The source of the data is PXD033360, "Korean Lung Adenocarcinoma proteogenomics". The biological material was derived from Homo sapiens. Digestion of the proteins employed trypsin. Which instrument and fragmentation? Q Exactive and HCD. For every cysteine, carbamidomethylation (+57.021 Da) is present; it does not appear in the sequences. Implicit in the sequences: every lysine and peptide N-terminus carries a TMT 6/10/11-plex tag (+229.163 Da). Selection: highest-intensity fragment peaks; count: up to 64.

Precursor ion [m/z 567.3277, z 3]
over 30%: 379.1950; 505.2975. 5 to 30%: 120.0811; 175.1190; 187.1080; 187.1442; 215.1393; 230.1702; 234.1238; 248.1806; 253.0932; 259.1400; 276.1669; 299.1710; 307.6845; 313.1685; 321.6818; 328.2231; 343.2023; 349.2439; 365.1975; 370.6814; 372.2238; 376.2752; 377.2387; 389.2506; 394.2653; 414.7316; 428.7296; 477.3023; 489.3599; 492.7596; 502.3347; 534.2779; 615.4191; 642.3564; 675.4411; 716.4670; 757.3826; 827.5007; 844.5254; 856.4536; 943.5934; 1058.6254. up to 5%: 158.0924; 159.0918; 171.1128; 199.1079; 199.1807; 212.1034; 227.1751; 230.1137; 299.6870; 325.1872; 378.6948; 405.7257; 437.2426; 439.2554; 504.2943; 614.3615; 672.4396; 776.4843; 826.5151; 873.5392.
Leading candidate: FQHDVQTLLLTR
Estimated probability: 99%
Modified residues: only the fixed ones
Molecular formula: C74[13C]4H127N20[15N]O21
Theoretical neutral mass: 1698.9620 Da
Error: -0.4 ppm
Backbone bonds with an ion: 11 of 11
Protein: Sterile alpha motif domain-containing protein 9-like (SAMD9L, Q8IVG5)
Observed mass: 1698.961 Da
Marked peaks: 175.1190 y1+, 276.1669 y2+, 389.2506 y3+, 502.3347 y4+, 615.4191 y5+, 716.4670 y6+, 844.5254 y7+, 943.5934 y8+, 1058.6254 y9+, 377.2387 b1+, 505.2975 b2+, 642.3564 b3+, 321.6818 b3++, 757.3826 b4+, 379.1950 b4++, 856.4536 b5+, 428.7296 b5++, 492.7596 b6++, 158.0924 y1-NH3+, 259.1400 y2-NH3+, 372.2238 y3-NH3+, 826.5151 y7-H2O+, 827.5007 y7-NH3+, 313.1685 b3-NH3++, 370.6814 b4-NH3++, 534.2779 b7-H2O++, 349.2439 a1+, 477.3023 a2+, 614.3615 a3+, 187.1442 internal TL-CO, 199.1807 internal LL-CO, 212.1034 internal QT-H2O, 215.1393 internal TL, 227.1751 internal LL, 230.1137 internal QT, 253.0932 internal HD, 328.2231 internal TLL, 120.0811 imm. F, 230.1702 tag ion